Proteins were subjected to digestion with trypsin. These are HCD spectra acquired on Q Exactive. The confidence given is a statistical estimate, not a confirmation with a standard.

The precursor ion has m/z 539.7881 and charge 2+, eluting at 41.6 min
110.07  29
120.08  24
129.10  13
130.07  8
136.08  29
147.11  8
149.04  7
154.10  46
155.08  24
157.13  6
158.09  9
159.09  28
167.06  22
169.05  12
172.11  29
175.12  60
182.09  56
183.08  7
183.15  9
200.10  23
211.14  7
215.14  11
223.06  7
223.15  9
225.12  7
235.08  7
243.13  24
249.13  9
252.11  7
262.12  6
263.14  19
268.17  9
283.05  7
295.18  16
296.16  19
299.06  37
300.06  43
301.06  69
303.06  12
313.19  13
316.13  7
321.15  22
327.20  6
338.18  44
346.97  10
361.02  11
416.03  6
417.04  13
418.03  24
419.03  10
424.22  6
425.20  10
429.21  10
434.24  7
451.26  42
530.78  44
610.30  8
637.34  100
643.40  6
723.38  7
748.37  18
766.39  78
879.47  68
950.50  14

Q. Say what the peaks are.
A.
ion	m/z
imm. Y	136.08
y1-17	158.09
imm. W	159.09
a2	172.11
y1	175.12
b2-18	182.09
b2-17	183.08
b2	200.10
int. LE-28	215.14
int. LE-18	225.12
int. LE	243.13
b3-18	295.18
b3-17	296.16
b3	313.19
int. EW	316.13
y2-17	321.15
y2	338.18
b4-18	424.22
b4-17	425.20
int. LEW	429.21
y3-17	434.24
y3	451.26
prec-18(2+)	530.78
b5-18	610.30
y4	637.34
b6-18	723.38
y5-18	748.37
y5	766.39
y6	879.47
y7	950.50

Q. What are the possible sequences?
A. QALEWIYR
Confidence: 0.99

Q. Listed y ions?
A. y1, y2, y3, y4, y5, y6 and y7.